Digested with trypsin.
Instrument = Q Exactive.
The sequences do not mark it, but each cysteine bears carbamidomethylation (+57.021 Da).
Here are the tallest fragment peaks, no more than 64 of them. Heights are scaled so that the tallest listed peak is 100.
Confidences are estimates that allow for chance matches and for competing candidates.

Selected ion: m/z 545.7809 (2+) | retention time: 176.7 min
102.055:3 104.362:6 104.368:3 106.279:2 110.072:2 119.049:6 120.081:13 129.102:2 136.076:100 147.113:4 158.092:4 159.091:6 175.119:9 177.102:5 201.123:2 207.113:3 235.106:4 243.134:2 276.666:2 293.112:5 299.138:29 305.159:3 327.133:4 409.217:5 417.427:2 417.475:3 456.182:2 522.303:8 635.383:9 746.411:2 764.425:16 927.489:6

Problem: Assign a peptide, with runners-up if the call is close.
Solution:
- YYELLSFR - very high

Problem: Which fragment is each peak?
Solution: imm E at 102.055, imm F at 120.081, imm Y at 136.076, y1-17 at 158.092, y1 at 175.119, internal LS at 201.123, internal SF-28 at 207.113, internal SF at 235.106, internal EL at 243.134, internal YE at 293.112, a2 at 299.138, y2-17 at 305.159, b2 at 327.133, y3 at 409.217, b3 at 456.182, y4 at 522.303, y5 at 635.383, y6-18 at 746.411, y6 at 764.425, y7 at 927.489